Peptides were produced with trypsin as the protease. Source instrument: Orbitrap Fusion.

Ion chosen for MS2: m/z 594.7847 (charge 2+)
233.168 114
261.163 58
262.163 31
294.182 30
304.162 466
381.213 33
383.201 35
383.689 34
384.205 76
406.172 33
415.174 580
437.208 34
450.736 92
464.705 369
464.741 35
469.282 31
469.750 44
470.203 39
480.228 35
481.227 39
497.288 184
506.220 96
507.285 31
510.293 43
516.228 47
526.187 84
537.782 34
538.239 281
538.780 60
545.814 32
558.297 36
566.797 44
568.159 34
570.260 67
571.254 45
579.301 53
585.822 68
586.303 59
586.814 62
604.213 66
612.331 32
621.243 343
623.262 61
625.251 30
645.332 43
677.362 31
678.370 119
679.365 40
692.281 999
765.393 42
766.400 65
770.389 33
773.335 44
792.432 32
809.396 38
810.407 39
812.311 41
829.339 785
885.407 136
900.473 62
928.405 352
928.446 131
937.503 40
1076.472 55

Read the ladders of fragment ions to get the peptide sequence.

Converting the precursor at m/z 594.7847 (2+) to neutral mass gives 1187.555 Da.

Start at 19.018 (water plus a proton) and follow the y series from the C-terminus:
y2 304.162: +285.144 = a gap that could be E + R, or V + W
y4 506.220: +202.058 = a gap that could be A + M, or D + S
y5 621.243: +115.023 = D
y6 692.281: +71.038 = A
y7 829.339: +137.058 = H
y8 928.405: +99.066 = V
Spacing between the final y ion and MH+: 260.16 = a gap that could be F + L/I

b ions: N-terminus first, starting mass one proton (1.007):
b2 261.163: +260.156 = a gap that could be F + L/I
b4 497.288: +236.125 = a gap that could be H + V
b ion 770.389: +273.101 = a gap that could be C(+57.02) + L/I, or S + W
b ion 885.407: +115.018 = D
Taking water and the last b ion from MH+ leaves 285.14 = a gap that could be E + R, or V + W

Between the cleavages of b 770.389 and y 506.220, by the precursor mass: 87.04 = S

Combined: {260.156}VHADSD{285.144}. These steps give only the mass of each gap.

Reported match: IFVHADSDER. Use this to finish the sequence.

IF accounts for the 260.156 gap (calc. 260.152).
ER accounts for the 285.144 gap (calc. 285.144).
The whole peptide comes to 1187.557 Da, against 1187.555 measured.

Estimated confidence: high, 99%
Annotation: 233.168 [a2], 261.163 [b2], 304.162 [y2], 406.172 [y7-H2O 2+], 415.174 [y7 2+], 464.705 [y8 2+], 497.288 [b4], 506.220 [y4], 538.239 [y9 2+], 604.213 [y5-NH3], 621.243 [y5], 692.281 [y6], 770.389 [b7], 812.311 [y7-NH3], 829.339 [y7], 885.407 [b8], 928.405 [y8]